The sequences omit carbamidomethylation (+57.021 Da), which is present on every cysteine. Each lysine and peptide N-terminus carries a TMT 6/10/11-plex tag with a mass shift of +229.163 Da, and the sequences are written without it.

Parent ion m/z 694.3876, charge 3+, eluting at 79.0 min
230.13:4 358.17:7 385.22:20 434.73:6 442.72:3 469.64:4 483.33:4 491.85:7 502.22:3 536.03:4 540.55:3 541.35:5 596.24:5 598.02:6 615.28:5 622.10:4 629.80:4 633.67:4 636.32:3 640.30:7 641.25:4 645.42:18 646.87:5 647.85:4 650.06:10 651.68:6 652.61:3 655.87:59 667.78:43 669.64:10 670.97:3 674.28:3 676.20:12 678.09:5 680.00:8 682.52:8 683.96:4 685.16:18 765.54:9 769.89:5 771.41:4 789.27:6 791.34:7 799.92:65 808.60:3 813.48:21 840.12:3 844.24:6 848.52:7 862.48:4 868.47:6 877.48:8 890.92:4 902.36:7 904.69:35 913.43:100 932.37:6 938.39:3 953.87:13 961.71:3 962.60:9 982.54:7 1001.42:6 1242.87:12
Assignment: QSGLSSLVNGKS[Phospho]PIR (0.99)
Mods: phosphorylation on S12
Formula: C81[13C]8H156N23[15N]2O29P
Mass error: -1.8 ppm
Bond coverage: 9 of 14
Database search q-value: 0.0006
Labelled peaks:
230.13 4 none
358.17 7 b1
385.22 20 y3
434.73 6 y6-H3PO4++
442.72 3 none
469.64 4 none
483.33 4 none
491.85 7 y7-H3PO4++
502.22 3 b3
536.03 4 none
540.55 3 none
541.35 5 none
596.24 5 none
598.02 6 y9-H3PO4++
615.28 5 b4
622.10 4 none
629.80 4 none
633.67 4 none
636.32 3 none
640.30 7 none
641.25 4 none
645.42 18 none
646.87 5 y9++
647.85 4 none
650.06 10 none
651.68 6 none
652.61 3 none
655.87 59 none
667.78 43 none
669.64 10 none
670.97 3 none
674.28 3 none
676.20 12 none
678.09 5 none
680.00 8 none
682.52 8 none
683.96 4 none
685.16 18 y11-H3PO4++ or b5-NH3
765.54 9 b11++
769.89 5 y13-H3PO4++
771.41 4 b6-H2O
789.27 6 b6
791.34 7 none
799.92 65 b12-H3PO4++
808.60 3 none
813.48 21 y14-H3PO4++
840.12 3 none
844.24 6 none
848.52 7 b13-H3PO4++
862.48 4 y14++
868.47 6 y6-H3PO4
877.48 8 none
890.92 4 none
902.36 7 b7
904.69 35 none
913.43 100 none
932.37 6 none
938.39 3 none
953.87 13 b14++
961.71 3 none
962.60 9 none
982.54 7 y7-H3PO4
1001.42 6 b8
1242.87 12 none

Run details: In terms of species, the sample is from Homo sapiens. Sample details: strain: HEK293T; material: cells; extract: phosphopeptide enrichment (Fe-NTA); fraction: 1. The digest was prepared with trypsin. Fragment spectra were generated by CID and measured on Orbitrap Fusion Lumos. Fragment masses are of low resolution, good to about 0.5 m/z.